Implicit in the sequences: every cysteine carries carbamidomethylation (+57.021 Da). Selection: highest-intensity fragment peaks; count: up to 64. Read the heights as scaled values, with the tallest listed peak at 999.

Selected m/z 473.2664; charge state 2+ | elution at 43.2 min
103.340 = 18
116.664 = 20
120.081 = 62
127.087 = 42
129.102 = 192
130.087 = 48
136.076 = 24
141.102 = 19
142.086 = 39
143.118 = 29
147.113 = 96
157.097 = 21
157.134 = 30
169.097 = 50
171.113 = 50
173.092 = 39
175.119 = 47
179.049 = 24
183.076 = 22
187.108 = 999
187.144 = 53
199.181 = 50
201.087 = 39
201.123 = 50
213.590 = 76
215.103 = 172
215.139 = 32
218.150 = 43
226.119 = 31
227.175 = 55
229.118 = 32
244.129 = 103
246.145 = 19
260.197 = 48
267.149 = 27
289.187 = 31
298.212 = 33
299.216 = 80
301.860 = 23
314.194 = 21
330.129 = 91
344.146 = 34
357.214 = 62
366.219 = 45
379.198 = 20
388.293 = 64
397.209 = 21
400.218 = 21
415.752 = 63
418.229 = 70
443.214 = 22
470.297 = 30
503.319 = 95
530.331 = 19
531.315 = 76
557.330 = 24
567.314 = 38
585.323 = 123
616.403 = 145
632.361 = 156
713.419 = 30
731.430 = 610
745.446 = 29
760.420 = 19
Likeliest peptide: DVDLDKIK [confident, 99%]
Chemical formula: C41H72N10O15
Calculated mass: 944.5179 Da
Error: +0.4 ppm
Intensity explained: 64%
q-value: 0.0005
Source protein: Signal peptide, CUB and EGF-like domain-containing protein 1 (Scube1, A0A2B4RTK8)
Location: 235-242
Measured neutral mass: 944.518 Da
Order not shown by the fragments: none
Peak annotations:
103.340 = 18 [?]
116.664 = 20 [?]
120.081 = 62 [?]
127.087 = 42 [?]
129.102 = 192 [y1-H2O]
130.087 = 48 [y1-NH3]
136.076 = 24 [?]
141.102 = 19 [?]
142.086 = 39 [?]
143.118 = 29 [?]
147.113 = 96 [y1]
157.097 = 21 [?]
157.134 = 30 [?]
169.097 = 50 [?]
171.113 = 50 [?]
173.092 = 39 [?]
175.119 = 47 [?]
179.049 = 24 [?]
183.076 = 22 [?]
187.108 = 999 [a2]
187.144 = 53 [?]
199.181 = 50 [?]
201.087 = 39 [?]
201.123 = 50 [int DL-CO]
213.590 = 76 [?]
215.103 = 172 [b2]
215.139 = 32 [?]
218.150 = 43 [?]
226.119 = 31 [?]
227.175 = 55 [?]
229.118 = 32 [int DL]
244.129 = 103 [int DK]
246.145 = 19 [?]
260.197 = 48 [y2]
267.149 = 27 [?]
289.187 = 31 [?]
298.212 = 33 [?]
299.216 = 80 [?]
301.860 = 23 [?]
314.194 = 21 [?]
330.129 = 91 [b3]
344.146 = 34 [int DLD]
357.214 = 62 [y6-H2O 2+]
366.219 = 45 [y6 2+]
379.198 = 20 [?]
388.293 = 64 [y3]
397.209 = 21 [?]
400.218 = 21 [b7 2+]
415.752 = 63 [y7 2+]
418.229 = 70 [?]
443.214 = 22 [b4]
470.297 = 30 [int LDKI]
503.319 = 95 [y4]
530.331 = 19 [?]
531.315 = 76 [?]
557.330 = 24 [?]
567.314 = 38 [?]
585.323 = 123 [?]
616.403 = 145 [y5]
632.361 = 156 [?]
713.419 = 30 [y6-H2O]
731.430 = 610 [y6]
745.446 = 29 [?]
760.420 = 19 [?]

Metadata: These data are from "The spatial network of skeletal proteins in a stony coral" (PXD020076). Taxon: Stylophora pistillata. Conditions of this sample: material: skeleton (cleaned skeletal powder); treatment: BS3 cross-linking; extract: EDTA-soluble skeletal organic matrix. The protease here was trypsin. Spectra from Q Exactive HF.